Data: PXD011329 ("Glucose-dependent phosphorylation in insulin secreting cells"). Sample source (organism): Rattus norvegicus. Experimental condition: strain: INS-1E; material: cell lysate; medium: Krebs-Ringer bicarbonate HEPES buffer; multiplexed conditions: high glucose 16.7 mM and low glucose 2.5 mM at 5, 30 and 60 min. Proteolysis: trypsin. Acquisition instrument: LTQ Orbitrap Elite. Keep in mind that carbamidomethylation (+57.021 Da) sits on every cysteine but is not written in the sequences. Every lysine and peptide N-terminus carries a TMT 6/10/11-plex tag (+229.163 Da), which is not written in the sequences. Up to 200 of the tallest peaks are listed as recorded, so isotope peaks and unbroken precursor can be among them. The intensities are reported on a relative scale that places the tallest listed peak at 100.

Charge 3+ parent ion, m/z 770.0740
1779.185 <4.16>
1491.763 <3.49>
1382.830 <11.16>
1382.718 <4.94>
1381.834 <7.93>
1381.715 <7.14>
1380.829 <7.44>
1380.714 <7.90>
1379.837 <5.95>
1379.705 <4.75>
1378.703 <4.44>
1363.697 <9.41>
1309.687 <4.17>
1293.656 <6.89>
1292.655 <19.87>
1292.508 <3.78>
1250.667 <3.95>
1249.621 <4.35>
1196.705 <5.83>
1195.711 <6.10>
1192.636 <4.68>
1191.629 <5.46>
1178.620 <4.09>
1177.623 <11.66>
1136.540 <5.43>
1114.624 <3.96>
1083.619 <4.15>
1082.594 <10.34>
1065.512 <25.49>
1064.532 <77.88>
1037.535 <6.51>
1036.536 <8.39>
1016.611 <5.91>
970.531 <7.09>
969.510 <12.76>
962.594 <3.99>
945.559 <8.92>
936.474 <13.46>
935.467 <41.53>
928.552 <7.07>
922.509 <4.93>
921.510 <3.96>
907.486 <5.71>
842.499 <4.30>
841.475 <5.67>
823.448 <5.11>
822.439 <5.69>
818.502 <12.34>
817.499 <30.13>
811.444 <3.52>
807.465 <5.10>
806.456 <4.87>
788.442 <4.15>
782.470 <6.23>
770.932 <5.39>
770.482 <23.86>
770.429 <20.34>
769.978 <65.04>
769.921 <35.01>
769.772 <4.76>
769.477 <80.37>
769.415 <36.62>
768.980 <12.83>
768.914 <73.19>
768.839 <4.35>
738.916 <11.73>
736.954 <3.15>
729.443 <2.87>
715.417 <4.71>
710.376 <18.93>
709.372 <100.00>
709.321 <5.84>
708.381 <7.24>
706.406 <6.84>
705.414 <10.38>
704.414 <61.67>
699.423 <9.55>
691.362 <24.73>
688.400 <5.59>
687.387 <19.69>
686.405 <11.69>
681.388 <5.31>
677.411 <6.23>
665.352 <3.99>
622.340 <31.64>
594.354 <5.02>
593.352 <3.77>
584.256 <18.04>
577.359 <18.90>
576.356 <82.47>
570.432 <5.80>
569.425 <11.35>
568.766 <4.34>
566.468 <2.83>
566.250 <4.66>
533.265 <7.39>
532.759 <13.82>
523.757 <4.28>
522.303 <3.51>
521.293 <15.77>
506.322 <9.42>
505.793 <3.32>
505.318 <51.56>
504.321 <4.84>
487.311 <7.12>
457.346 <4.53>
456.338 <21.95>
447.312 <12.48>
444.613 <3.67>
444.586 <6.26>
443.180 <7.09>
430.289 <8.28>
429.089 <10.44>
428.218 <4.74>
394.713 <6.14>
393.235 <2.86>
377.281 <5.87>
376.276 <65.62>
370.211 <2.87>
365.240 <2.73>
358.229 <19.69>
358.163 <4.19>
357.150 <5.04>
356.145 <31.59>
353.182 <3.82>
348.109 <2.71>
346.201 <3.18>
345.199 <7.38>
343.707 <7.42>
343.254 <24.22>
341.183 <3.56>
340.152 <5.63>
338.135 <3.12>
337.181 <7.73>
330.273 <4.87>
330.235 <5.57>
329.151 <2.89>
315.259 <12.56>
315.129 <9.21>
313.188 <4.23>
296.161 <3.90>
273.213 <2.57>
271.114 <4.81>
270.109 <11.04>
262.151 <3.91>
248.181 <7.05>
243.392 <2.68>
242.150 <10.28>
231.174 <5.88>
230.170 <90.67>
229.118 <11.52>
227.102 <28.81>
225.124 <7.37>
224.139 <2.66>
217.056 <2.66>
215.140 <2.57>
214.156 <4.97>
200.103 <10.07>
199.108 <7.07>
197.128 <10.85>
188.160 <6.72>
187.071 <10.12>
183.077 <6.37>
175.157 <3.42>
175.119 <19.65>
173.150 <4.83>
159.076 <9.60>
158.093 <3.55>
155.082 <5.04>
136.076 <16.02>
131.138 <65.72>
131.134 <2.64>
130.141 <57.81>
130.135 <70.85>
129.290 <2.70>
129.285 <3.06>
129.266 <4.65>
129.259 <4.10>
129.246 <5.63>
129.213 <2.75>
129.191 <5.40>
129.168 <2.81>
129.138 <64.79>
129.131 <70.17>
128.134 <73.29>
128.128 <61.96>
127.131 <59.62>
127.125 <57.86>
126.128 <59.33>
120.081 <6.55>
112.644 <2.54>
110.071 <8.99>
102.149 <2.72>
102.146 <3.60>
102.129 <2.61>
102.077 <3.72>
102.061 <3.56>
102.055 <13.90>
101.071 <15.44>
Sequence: QYTSPEEIDAQLQAEK (confident)
Modified residues: only the fixed ones | Elemental formula: C95[13C]8H164N22[15N]2O35 | Calculated mass: 2307.2000 Da | Precursor mass error: +0.1 ppm | Matched intensity: 56% | Cleavages seen: 11 of 15 | From protein: 28 kDa heat- and acid-stable phosphoprotein (Pdap1, Q62785) | Location: 16-31
Matched peaks:
376.276 y1
505.318 y2
576.356 y3
704.414 y4
817.499 y5
945.559 y6
358.229 b1
521.293 b2
622.340 b3
709.372 b4
935.467 b6
487.311 y2-H2O
686.405 y4-H2O
343.707 y4-H2O^2
691.362 b4-H2O
330.235 a1
159.076 int(DA-CO)
187.071 int(DA)
199.108 int(PE-CO)
200.103 int(AQ)
214.156 int(QL-CO)
227.102 int(PE)
229.118 int(ID)
242.150 int(QL)
313.188 int(AQL)
315.129 int(DAQ)
338.135 int(PEE-H2O)
340.152 int(EID-H2O)
356.145 int(PEE)
358.163 int(EID)
370.211 int(QLQ)
443.180 int(SPEE)
584.256 int(PEEID)
101.071 immonium Q
102.055 immonium E
136.076 immonium Y
230.170 tag ion
126.128 reporter ion
127.125 reporter ion
127.131 reporter ion
128.128 reporter ion
128.134 reporter ion
129.131 reporter ion
129.138 reporter ion
130.135 reporter ion
130.141 reporter ion
131.134 reporter ion
131.138 reporter ion
231.174 tag ion isotope
357.150 int(PEE) isotope
377.281 y1 isotope
506.322 y2 isotope
577.359 y3 isotope
705.414 y4 isotope
710.376 b4 isotope
818.502 y5 isotope
936.474 b6 isotope